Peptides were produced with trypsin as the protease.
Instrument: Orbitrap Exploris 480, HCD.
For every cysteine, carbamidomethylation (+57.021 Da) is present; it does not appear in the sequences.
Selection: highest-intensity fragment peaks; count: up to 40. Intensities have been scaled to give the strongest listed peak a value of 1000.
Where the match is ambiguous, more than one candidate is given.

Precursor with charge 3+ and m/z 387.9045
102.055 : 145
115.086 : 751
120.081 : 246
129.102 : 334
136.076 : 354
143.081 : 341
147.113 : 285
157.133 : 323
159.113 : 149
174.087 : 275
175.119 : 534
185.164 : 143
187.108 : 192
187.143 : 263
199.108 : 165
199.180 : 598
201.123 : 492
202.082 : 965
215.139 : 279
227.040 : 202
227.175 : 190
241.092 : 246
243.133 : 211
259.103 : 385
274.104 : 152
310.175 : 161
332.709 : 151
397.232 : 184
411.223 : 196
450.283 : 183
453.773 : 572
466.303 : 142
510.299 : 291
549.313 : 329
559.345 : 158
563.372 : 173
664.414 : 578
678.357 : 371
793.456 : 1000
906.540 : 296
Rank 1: AAIIETLFKR
P(correct): 99%
Precursor error: -0.1 ppm
Intensity explained: 40%
Backbone bonds with an ion: 7 of 9
Neutral mass: 1160.692 Da
Interpreted peaks: E immonium at 102.055; a(2) at 115.086; F immonium at 120.081; b(2) at 143.081; y(1) at 175.119; y(5)^2 at 332.709; y(6)^2 at 397.232; y(3) at 450.283; y(7)^2 at 453.773; y(4) at 563.372; y(5) at 664.414; y(6) at 793.456; y(7) at 906.540